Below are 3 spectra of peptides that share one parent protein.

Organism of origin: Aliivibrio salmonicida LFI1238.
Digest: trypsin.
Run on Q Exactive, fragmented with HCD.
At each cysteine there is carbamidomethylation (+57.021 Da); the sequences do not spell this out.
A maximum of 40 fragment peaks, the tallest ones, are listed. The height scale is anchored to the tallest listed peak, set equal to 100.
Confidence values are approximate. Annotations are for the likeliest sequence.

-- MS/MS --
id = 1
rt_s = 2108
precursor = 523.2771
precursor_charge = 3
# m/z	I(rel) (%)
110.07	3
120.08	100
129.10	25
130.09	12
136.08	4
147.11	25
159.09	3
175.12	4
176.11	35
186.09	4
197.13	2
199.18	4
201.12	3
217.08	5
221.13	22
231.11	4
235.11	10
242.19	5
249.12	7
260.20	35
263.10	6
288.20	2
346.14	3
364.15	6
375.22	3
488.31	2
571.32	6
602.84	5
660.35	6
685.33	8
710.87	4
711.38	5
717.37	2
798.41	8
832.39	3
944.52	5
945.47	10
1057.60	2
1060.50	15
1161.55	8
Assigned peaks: 120.08 Imm-F, 260.20 y2, 129.10 y1-H2O, 147.11 y1, 221.13 a2, 130.09 y1-NH3, 235.11 DF-CO internal, 249.12 b2, 660.35 y11^2+, 364.15 b3, 263.10 DF internal, 602.84 y10^2+, 944.52 y8, 217.08 TD internal, 711.38 y12^2+ iso1, 242.19 y2-H2O, 710.87 y12^2+, 231.11 b2-H2O, 375.22 y3, 346.14 b3-H2O, 488.31 y4, 1057.60 y9
Matches:
  FTDFLANRDIDLK (99%)

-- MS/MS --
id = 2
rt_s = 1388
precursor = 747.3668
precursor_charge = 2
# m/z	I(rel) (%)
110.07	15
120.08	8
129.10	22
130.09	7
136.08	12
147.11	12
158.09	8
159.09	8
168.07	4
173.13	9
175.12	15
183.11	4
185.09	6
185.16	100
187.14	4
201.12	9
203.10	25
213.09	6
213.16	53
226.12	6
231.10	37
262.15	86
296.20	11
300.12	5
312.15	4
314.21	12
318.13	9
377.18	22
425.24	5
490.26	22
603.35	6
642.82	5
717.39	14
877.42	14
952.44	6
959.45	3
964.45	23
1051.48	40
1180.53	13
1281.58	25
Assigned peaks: 185.16 a2, 262.15 y2, 213.16 b2, 1051.48 y9, 231.10 TE internal, 1281.58 y11, 203.10 TE-CO internal, 964.45 y8, 377.18 y3, 490.26 y4, 175.12 y1, 877.42 y7, 717.39 y6, 1180.53 y10, 314.21 b3, 296.20 b3-H2O, 201.12 VT internal, 173.13 VT-CO internal, 318.13 TES internal, 158.09 y1-NH3, 213.09 TE-H2O internal, 603.35 y5, 300.12 TES-H2O internal, 425.24 b4-H2O, 183.11 VT-H2O internal
Matches:
  LVTESSCNIIDSR (99%)

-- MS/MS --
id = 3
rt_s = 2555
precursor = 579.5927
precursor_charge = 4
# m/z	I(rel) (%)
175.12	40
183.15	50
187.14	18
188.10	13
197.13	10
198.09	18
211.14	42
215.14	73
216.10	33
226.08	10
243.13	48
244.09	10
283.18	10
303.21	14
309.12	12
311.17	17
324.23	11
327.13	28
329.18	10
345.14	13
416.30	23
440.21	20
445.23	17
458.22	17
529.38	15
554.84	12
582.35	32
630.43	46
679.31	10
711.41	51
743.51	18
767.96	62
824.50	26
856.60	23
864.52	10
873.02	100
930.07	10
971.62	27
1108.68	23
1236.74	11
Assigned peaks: 873.02 y15^2+, 215.14 a2, 767.96 y13^2+, 711.41 y12^2+, 183.15 LP-CO internal, 243.13 b2, 630.43 y5, 211.14 LP internal, 175.12 y1, 216.10 NT internal, 582.35 y15^3+, 327.13 ENT-H2O internal, 971.62 y8, 824.50 y14^2+, 1108.68 y9, 416.30 y3, 856.60 y7, 440.21 b4-H2O, 743.51 y6, 198.09 NT-H2O internal, 458.22 b4, 529.38 y4, 303.21 y2, 345.14 ENT internal, 188.10 NT-CO internal, 554.84 y9^2+, 324.23 LPL internal, 1236.74 y10, 329.18 a3, 244.09 EN internal, 864.52 y15-NH3^2+, 226.08 EN-H2O internal
Matches:
  IENTLPLLGQQHDLITIIKR (99%)

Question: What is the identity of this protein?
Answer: Glycine cleavage system transcriptional repressor (gcvR, B6EJT3).

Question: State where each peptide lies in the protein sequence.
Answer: LVTESSCNIIDSR (24-36), IENTLPLLGQQHDLITIIKR (60-79), FTDFLANRDIDLK (108-120).

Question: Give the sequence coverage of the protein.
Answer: The peptides include 46 of the 175 residues of the protein (26%).